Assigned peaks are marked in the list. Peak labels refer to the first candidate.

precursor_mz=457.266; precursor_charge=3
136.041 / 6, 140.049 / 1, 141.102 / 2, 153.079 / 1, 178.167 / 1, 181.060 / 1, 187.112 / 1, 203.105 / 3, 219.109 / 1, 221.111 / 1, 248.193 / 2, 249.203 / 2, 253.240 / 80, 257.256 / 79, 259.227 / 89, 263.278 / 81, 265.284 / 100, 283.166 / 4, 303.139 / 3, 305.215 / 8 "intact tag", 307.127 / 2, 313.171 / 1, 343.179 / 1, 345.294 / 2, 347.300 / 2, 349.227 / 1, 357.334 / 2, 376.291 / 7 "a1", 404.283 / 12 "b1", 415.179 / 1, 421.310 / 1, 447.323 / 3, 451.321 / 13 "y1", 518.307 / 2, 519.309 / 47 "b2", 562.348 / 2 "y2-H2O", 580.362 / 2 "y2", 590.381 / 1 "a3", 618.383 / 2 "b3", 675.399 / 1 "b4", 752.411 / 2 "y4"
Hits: {"(tmtpro)-VDVGDEK(tmtpro)": 0.99}
Modified residues: a TMTpro tag on the N-terminus and a TMTpro tag on K7
Formula: C47[13C]14H102N10[15N]4O20
Calculated mass: 1368.7746 Da
Share of listed intensity explained: 17%
Protein match: Cystatin-B (Cstb, G3IKQ6)
Location: 57-63
Taxon: Cricetulus griseus
Order not fixed by the main ion series: none

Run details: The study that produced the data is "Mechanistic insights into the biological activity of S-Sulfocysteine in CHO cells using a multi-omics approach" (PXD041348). Material from Cricetulus griseus was analysed. Recorded for this sample: run type: fraction series; strain: CHO-K1 GS; material: cells; extract: tryptic peptides, high pH reversed-phase fraction; fraction: fraction 1. Proteolysis was carried out with trypsin. Run on timsTOF Pro.